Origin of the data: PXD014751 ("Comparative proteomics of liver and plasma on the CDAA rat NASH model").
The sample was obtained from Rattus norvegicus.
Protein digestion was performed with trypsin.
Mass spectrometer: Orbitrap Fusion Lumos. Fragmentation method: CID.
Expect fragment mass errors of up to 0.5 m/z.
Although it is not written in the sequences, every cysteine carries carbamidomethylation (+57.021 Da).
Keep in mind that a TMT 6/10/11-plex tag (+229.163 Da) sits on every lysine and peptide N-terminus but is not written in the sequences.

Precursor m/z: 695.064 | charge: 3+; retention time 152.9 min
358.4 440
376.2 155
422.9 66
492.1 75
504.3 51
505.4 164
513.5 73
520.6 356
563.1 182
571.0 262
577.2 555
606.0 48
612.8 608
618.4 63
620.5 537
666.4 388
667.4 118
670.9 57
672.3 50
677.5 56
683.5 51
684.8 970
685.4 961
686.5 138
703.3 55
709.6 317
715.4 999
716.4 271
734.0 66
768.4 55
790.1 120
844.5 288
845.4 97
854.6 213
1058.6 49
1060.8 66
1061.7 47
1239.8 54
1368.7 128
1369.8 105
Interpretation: SHLVPVYDVEPLEK
P(correct): 99%
Molecular formula: C91[13C]8H157N19[15N]2O27; Bonds covered: 8 of 13; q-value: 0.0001; Protein's organism: Rattus norvegicus; Specificity: one end was not made by the enzyme; Stretches of unproven order: S1-V4, P5-Y7
Peak identities:
358.4: y4^2 or y1-H2O
376.2: y1
504.3: b7-H2O^2
505.4: y2
513.5: b7^2
571.0: b8^2
618.4: y3
620.5: b9^2
666.4: b4
667.4: b4 isotope
684.8: b10^2
709.6: y10^2
715.4: y4
716.4: y4 isotope
790.1: b12^2
844.5: y5
845.4: y5 isotope
854.6: b13^2
1058.6: y7
1239.8: b9
1368.7: b10
1369.8: b10 isotope